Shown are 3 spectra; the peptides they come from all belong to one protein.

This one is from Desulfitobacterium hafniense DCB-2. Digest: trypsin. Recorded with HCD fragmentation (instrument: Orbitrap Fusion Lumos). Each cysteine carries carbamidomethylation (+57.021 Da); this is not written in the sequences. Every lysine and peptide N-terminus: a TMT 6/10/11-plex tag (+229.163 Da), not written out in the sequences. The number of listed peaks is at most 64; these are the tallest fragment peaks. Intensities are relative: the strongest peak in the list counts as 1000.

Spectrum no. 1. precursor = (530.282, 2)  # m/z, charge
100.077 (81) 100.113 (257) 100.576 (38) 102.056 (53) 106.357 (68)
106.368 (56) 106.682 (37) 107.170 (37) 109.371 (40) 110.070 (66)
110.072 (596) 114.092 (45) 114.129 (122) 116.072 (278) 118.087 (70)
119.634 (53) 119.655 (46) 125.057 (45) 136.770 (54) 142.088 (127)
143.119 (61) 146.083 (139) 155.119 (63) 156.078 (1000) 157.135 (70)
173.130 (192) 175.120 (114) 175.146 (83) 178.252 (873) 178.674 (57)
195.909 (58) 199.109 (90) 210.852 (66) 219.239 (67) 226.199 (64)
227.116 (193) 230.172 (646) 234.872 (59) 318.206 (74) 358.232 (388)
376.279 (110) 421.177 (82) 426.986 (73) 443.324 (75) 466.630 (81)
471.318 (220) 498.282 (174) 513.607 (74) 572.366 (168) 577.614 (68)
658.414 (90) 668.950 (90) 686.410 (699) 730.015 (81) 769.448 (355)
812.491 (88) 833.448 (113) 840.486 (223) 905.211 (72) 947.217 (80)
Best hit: QLTNM[Oxidation]AH
Probability: 99%
Other possibilities: none in contention
Fragment annotation: 156.078 = y1+, 227.116 = y2+, 358.232 = b1+, 471.318 = b2+, 572.366 = b3+, 686.410 = b4+, 833.448 = b5+, 769.448 = b5-CH4SO+, 840.486 = b6-CH4SO+, 443.324 = a2+, 658.414 = a4+, 498.282 = precursor-CH4SO++, 110.072 = imm. H, 230.172 = intact tag

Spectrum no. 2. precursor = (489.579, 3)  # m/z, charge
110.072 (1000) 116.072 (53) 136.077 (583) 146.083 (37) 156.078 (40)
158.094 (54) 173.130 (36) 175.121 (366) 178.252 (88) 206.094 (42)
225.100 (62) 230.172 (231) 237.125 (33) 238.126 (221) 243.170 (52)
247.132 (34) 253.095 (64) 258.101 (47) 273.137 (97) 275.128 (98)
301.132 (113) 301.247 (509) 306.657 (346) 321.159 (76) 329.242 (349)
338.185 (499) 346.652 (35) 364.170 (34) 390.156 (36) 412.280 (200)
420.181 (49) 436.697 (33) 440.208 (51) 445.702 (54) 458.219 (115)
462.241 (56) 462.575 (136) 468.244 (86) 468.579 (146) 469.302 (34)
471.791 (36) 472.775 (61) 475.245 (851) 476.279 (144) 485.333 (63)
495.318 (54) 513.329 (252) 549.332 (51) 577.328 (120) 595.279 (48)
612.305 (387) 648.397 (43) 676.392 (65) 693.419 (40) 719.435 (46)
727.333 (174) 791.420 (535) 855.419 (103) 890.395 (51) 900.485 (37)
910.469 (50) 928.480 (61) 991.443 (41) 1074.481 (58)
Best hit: VM[Oxidation]TYDHHYR
Probability: 99%
Other possibilities: none in contention
Fragment annotation: 175.121 = y1+, 338.185 = y2+, 475.245 = y3+, 238.126 = y3++, 612.305 = y4+, 306.657 = y4++, 727.333 = y5+, 364.170 = y5++, 890.395 = y6+, 445.702 = y6++, 991.443 = y7+, 329.242 = b1+, 476.279 = b2+, 577.328 = b3+, 855.419 = b5+, 158.094 = y1-NH3+, 321.159 = y2-NH3+, 458.219 = y3-NH3+, 595.279 = y4-NH3+, 436.697 = y6-H2O++, 1074.481 = y8-CH4SO+, 412.280 = b2-CH4SO+, 513.329 = b3-CH4SO+, 676.392 = b4-CH4SO+, 791.420 = b5-CH4SO+, 928.480 = b6-CH4SO+, 301.247 = a1+, 549.332 = a3+, 468.244 = precursor-CH4SO+++, 225.100 = DH-CO internal, 247.132 = HH-CO internal, 253.095 = DH internal, 273.137 = HY-CO internal, 275.128 = HH internal, 301.132 = HY internal, 390.156 = DHH internal, 110.072 = imm. H, 136.077 = imm. Y, 230.172 = intact tag, 468.579 = precursor-CH4SO+++ iso1

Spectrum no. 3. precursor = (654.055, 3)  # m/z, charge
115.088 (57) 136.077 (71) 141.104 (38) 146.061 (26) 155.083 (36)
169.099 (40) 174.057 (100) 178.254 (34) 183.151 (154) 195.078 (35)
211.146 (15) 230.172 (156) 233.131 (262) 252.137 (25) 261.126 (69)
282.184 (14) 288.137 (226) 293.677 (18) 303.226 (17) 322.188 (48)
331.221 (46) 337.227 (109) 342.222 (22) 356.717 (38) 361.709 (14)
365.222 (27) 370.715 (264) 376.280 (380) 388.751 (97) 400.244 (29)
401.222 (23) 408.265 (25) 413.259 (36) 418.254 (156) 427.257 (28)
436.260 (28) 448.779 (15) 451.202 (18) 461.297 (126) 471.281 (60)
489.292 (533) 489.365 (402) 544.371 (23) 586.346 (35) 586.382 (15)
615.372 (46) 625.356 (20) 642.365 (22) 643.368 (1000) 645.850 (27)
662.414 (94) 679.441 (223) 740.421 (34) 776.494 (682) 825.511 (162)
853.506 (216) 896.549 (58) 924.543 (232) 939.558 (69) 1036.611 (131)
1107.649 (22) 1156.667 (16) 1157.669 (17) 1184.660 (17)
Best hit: TSAPGPIAPYPW[Trp->Kynurenin]IK
Probability: 90%
Other possibilities: none in contention
Fragment annotation: 376.280 = y1+, 489.365 = y2+, 679.441 = y3+, 776.494 = y4+, 388.751 = y4++, 939.558 = y5+, 1036.611 = y6+, 1107.649 = y7+, 331.221 = b1+, 418.254 = b2+, 489.292 = b3+, 586.346 = b4+, 643.368 = b5+, 740.421 = b6+, 853.506 = b7+, 924.543 = b8+, 1184.660 = b10+, 662.414 = y3-NH3+, 400.244 = b2-H2O+, 471.281 = b3-H2O+, 625.356 = b5-H2O+, 303.226 = a1+, 461.297 = a3+, 615.372 = a5+, 825.511 = a7+, 896.549 = a8+, 1156.667 = a10+, 141.104 = AP-CO internal, 155.083 = PG internal, 169.099 = AP internal, 183.151 = PI-CO internal, 211.146 = PI internal, 233.131 = PY-CO internal, 252.137 = PGP internal, 261.126 = PY internal, 282.184 = PIA internal, 288.137 = PW[Trp->Kynurenin] internal, 365.222 = PGPI internal, 401.222 = PW[Trp->Kynurenin]I internal, 436.260 = PGPIA internal, 451.202 = YPW[Trp->Kynurenin] internal, 136.077 = imm. Y, 230.172 = intact tag, 1157.669 = a10+ iso1

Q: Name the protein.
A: Glycoside hydrolase family 18 (Dhaf_4489, B8FWJ2).

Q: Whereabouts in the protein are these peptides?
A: QLTNMAH (403-409), VMTYDHHYR (529-537), TSAPGPIAPYPWIK (538-551).

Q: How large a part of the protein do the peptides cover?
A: Sequence coverage: 30/688 residues, 4%.